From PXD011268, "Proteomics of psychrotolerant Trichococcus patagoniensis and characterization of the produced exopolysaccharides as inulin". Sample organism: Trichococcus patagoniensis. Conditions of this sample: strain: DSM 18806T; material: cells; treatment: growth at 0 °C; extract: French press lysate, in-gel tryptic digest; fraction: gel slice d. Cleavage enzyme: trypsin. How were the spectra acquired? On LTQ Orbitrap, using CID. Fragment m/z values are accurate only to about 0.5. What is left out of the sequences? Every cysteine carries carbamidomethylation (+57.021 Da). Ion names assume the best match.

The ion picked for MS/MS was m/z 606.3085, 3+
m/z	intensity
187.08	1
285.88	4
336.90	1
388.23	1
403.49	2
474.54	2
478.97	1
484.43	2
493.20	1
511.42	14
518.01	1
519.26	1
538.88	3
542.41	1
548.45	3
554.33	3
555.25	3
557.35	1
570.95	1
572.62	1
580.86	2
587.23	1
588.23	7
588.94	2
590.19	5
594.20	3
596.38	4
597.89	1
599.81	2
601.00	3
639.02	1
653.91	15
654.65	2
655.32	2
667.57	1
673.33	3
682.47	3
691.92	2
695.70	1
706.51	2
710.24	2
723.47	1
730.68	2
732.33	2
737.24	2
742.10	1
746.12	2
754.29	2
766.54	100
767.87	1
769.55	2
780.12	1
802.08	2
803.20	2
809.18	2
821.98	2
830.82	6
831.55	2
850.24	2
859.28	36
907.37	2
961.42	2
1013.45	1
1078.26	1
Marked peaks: 484.43 y8^2+ | 554.33 y14^3+ | 590.19 b6-H2O | 596.38 y10-H2O^2+ | 653.91 y11^2+ | 682.47 y5 | 766.54 y13^2+ | 821.98 y14-H2O^2+ | 830.82 y14^2+ | 859.28 y15^2+
Interpretation: VGEPQPIEGLDESYRK
Reliability: firm, 99%
Molecular formula: C79H125N21O28 | Precursor mass error: +1.9 ppm | Explained intensity: 61% | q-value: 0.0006 | From protein: Type IV pilus assembly protein PilO (C8U37_102111, A0A2T5IQA6) | Position in protein: 107-122 | Organism: Trichococcus patagoniensis | Observed mass: 1815.904 Da | Residues the ladder does not order: P4-Q5, P6-E8, G9-D11, E12-K16